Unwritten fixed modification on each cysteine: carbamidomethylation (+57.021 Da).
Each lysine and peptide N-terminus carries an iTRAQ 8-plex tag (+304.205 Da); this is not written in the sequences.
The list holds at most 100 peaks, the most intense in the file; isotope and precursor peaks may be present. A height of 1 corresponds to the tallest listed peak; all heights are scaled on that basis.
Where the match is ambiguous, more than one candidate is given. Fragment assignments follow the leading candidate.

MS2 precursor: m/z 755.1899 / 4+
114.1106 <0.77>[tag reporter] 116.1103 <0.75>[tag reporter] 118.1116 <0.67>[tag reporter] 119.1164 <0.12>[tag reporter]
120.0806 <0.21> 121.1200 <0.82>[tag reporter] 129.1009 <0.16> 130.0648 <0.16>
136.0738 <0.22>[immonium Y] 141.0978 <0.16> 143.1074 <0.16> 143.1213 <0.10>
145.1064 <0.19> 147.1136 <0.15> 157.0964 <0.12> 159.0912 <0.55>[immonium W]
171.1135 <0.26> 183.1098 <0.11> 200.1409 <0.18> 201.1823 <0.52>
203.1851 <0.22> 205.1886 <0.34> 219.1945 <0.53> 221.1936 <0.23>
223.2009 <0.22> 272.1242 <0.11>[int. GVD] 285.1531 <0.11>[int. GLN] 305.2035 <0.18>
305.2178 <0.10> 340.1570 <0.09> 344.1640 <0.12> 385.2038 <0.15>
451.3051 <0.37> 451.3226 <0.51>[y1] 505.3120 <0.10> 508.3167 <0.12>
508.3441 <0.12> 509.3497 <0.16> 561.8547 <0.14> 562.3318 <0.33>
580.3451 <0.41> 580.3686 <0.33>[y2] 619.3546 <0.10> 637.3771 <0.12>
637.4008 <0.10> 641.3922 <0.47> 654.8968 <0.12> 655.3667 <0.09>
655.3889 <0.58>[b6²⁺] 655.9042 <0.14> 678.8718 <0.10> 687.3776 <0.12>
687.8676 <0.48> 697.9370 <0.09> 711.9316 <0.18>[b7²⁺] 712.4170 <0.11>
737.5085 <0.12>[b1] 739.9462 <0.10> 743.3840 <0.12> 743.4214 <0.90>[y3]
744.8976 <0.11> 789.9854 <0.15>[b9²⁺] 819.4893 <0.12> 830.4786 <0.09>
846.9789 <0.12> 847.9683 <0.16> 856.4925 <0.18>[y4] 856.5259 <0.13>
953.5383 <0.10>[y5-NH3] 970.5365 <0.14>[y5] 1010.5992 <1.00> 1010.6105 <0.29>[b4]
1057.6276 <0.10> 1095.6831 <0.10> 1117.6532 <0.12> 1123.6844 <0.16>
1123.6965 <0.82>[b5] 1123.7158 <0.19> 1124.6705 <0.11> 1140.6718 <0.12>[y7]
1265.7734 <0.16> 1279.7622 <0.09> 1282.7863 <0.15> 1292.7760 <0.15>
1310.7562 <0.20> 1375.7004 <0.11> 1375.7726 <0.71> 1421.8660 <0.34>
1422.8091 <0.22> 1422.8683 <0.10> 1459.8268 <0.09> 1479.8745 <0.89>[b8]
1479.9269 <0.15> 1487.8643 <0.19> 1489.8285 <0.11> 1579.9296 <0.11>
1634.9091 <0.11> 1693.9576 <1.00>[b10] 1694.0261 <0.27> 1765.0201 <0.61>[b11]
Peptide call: KGTDLWLGVDALGLNIYEK
Match confidence: 99%
Formula: C118[13C]21H225N32[15N]3O38; Calculated monoisotopic mass: 3016.7365 Da; Error: -2.0 ppm; Intensity explained: 43%; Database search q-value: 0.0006; From protein: FERM domain-containing protein (EZR, A0ABI7YAY9); Organism: Felis catus; Residues whose order the peaks leave open: G2-D4, G13-L14

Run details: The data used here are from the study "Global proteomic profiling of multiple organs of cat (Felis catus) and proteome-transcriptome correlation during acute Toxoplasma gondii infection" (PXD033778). Species sampled: Felis catus. Experimental condition: time: 7 days post-infection. Digest: trypsin. Which instrument? TripleTOF 5600.